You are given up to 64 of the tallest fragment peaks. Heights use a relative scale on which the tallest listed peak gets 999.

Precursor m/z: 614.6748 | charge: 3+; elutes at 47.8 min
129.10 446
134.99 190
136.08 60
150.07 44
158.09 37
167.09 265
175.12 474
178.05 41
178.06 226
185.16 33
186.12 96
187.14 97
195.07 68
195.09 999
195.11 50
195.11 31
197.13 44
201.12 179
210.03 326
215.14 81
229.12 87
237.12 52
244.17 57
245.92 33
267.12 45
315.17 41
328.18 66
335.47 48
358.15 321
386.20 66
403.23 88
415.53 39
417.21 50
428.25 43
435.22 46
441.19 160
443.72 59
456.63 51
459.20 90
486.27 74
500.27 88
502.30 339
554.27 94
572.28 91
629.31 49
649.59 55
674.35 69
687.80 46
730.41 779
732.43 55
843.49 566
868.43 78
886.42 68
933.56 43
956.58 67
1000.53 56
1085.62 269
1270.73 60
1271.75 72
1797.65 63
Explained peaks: 175.12 (y1 +R), 403.23 (y3 +LD), 502.30 (y4 +V), 730.41 (y6 +DI), 843.49 (y7 +I), 956.58 (y8 +I), 1085.62 (y9 +E), 1270.73 (y11 +GK), 195.09 (b2 +GH), 358.15 (b3 +Y), 459.20 (b4 +T), 572.28 (b5 +I), 443.72 (b8^2+ +GKE), 500.27 (b9^2+ +I), 158.09 (y1-17), 386.20 (y3-17), 441.19 (b4-18), 554.27 (b5-18), 868.43 (b8-18), 167.09 (a2), 186.12 (int(GK)), 187.14 (int(TI-28)), 197.13 (int(TI-18)), 201.12 (int(ID-28)), 215.14 (int(TI)), 229.12 (int(ID)), 315.17 (int(GKE)), 328.18 (int(DIV)), 435.22 (int(YTIG)), 136.08 (Imm-Y)
Peptide candidates: {"GHYTIGKEIIDIVLDR": 0.50, "GHYTIGKEIIDLVLDR": 0.50}
The sequence fits with Ile and with Leu.

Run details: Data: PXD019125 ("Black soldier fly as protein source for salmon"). Derived from Salmo salar. Conditions of this sample: material: skin mucus; time: 7 weeks of feeding. Digestion: trypsin. Fragment spectra were generated by HCD and measured on Q Exactive.